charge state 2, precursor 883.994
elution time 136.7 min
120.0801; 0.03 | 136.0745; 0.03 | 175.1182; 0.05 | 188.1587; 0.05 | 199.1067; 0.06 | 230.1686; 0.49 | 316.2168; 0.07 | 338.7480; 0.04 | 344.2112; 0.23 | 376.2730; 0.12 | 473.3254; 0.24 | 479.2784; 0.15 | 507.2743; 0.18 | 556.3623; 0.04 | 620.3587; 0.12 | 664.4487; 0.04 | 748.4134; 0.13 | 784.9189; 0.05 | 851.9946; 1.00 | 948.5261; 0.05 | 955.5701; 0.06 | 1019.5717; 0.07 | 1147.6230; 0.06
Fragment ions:
136.0745 immonium Y
230.1686 tag ion
316.2168 a1+
344.2112 b1+
376.2730 y1+
473.3254 y2+
479.2784 a2+
507.2743 b2+
556.3623 y3-CH4SO+
620.3587 b3+
748.4134 b4+
851.9946 parent-CH4SO++
948.5261 b6+
955.5701 y7-CH4SO+
1019.5717 b7+
1147.6230 b8+
ID: [TMT6plex]-NYIQSLAQM[Oxidation]PK[TMT6plex]
Confidence in the match: 99%
PTMs: a TMT 6/10/11-plex tag on the N-terminus, oxidation on M9 and a TMT 6/10/11-plex tag on K11 | Bond coverage: 9 of 10 | Measured neutral mass: 1765.973 Da

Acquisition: Organisms in this study: Mus musculus and Rattus norvegicus. Proteins digested with trypsin, TMT 10-plex labelled, pooled, high-pH RP fractionated; biotinylated (formerly S-nitrosated) peptides enriched by avidin affinity; nano-LC C18 on Orbitrap, data-dependent CID MS/MS. Digested with trypsin. Acquired on Q Exactive HF.